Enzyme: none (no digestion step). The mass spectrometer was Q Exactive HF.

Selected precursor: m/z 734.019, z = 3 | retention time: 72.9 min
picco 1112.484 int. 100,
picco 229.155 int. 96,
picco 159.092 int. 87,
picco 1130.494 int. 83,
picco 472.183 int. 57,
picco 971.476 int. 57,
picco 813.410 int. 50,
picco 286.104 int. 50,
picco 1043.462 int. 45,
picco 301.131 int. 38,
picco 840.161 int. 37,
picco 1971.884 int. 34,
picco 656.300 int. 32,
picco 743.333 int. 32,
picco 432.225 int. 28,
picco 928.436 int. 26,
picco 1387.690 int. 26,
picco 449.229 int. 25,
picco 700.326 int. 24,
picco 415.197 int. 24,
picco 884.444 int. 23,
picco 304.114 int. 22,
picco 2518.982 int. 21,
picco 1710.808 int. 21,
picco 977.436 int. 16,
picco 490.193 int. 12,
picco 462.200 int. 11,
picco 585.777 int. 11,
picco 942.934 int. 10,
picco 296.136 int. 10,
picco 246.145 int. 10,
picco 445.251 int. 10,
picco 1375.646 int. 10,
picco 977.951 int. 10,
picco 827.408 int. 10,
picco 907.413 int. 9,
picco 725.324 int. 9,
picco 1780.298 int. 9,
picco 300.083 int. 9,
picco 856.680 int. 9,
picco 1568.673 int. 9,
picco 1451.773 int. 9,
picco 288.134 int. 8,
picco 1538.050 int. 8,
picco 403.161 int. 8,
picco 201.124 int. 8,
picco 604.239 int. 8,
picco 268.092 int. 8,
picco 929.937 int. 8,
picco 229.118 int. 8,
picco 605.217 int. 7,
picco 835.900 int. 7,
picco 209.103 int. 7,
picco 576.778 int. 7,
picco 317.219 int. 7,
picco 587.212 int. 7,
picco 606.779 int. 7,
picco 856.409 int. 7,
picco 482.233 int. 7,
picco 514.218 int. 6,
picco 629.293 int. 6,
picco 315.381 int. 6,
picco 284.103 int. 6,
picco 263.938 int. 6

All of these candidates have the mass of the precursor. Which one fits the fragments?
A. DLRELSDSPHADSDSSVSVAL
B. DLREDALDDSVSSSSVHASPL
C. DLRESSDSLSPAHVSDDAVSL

DLREDALDDSVSSSSVHASPL (B).

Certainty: confident, 99%
Identified fragments: 229.16 y2, 884.44 y9, 971.48 y10, 229.12 b2, 629.29 b5, 700.33 b6, 813.41 b7, 928.44 b8, 1043.46 b9, 1130.49 b10, 907.41 b17(2+), 942.93 b18(2+), 1971.88 b19, 1112.48 b10-H2O, 977.44 b19-H2O(2+), 201.12 a2, 209.10 int. HA, 296.14 int. HAS